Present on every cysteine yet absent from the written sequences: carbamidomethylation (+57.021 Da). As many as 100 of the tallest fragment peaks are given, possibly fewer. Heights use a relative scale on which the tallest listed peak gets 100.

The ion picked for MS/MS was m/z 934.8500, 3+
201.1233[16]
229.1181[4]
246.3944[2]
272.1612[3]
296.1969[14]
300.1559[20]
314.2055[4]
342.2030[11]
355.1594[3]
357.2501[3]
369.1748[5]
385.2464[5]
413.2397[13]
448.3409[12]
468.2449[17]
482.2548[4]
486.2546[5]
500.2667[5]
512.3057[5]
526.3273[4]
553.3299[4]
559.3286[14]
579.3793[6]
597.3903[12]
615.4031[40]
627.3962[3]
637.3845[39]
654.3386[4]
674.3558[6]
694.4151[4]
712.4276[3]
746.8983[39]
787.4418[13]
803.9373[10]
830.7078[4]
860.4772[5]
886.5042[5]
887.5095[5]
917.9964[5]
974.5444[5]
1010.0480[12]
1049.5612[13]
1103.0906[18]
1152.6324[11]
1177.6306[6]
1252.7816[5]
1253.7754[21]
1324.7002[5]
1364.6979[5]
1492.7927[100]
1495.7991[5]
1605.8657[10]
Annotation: 559.3286 -> y5 | 674.3558 -> y6 | 787.4418 -> y7 | 886.5042 -> y8 | 1049.5612 -> y9 | 1177.6306 -> y10 | 1324.7002 -> y11 | 1492.7927 -> y13 | 746.8983 -> y13 2+ | 1605.8657 -> y14 | 201.1233 -> b2 | 314.2055 -> b3 | 385.2464 -> b4 | 500.2667 -> b5 | 654.3386 -> y11-NH3 2+ | 296.1969 -> b3-H2O | 482.2548 -> b5-H2O | 357.2501 -> a4 | 229.1181 -> LD internal | 272.1612 -> SLA internal | 300.1559 -> LAD internal | 342.2030 -> LDL internal | 413.2397 -> ALDL internal | 887.5095 -> y8 iso1
Peptide call: LSLADVSVALDLLPAFQYVLDANARK (firm)
Formula: C128H208N32O38
Calculated mass: 2801.5327 Da
Precursor error: -1.6 ppm
Intensity explained: 54%
Protein's organism: Caenorhabditis elegans
Residues whose order the peaks leave open: L1-S2, V6-L12, P14-A15, A22-K26

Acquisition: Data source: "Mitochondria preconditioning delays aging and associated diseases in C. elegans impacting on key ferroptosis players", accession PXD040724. The biological source of the sample is Caenorhabditis elegans. Sample details: material: whole worms; extract: tryptic digest of worm lysate. The protein sample was treated with trypsin for digestion. Note that the instrument was Q Exactive.